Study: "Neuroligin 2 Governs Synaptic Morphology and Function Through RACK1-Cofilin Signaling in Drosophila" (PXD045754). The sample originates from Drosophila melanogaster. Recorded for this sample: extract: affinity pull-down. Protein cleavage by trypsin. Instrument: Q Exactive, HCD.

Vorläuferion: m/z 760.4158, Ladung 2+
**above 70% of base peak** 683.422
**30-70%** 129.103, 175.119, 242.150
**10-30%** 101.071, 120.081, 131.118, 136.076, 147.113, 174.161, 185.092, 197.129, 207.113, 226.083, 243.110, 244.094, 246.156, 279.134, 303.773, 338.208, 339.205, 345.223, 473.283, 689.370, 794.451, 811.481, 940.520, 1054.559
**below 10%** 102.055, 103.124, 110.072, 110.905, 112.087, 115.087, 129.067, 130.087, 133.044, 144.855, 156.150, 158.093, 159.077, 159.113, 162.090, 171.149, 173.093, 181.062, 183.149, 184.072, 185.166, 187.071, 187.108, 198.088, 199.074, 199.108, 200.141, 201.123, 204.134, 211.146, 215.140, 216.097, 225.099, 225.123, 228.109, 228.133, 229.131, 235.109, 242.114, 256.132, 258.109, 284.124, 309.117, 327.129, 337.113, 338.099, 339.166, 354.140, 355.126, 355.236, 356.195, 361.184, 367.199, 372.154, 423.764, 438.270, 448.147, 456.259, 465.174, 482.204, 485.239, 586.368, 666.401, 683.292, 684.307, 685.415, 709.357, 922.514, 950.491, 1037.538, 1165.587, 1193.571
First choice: [-17.0265]-QILQNEQPLQVAR
P(correct): 0.99
Mods: cyclisation to pyroglutamate on the N-terminus
Error: +1.1 ppm
Explained intensity: 45%
Species: Drosophila melanogaster
Measured neutral mass: 1518.817 Da
Order not fixed by the main ion series: Q1-I2
Annotated peaks: [(101.071, "Q immonium"), (102.055, "E immonium"), (112.087, "R-NH3 immonium"), (158.093, "y1-NH3"), (175.119, "y1"), (197.129, "a2"), (207.113, "b2-H2O"), (225.123, "b2"), (229.131, "y2-NH3"), (246.156, "y2"), (338.208, "b3"), (339.205, "internal-QPL"), (345.223, "y3"), (354.140, "internal-QNE-H2O"), (355.236, "internal-ILQ"), (356.195, "internal-LQN"), (372.154, "internal-QNE"), (438.270, "internal-PLQV"), (456.259, "y4-NH3"), (473.283, "y4"), (485.239, "internal-LQNE"), (586.368, "y5"), (683.422, "y6"), (709.357, "b6"), (794.451, "y7-NH3"), (811.481, "y7"), (922.514, "y8-H2O"), (940.520, "y8"), (1037.538, "y9-NH3"), (1054.559, "y9"), (1165.587, "y10-NH3")]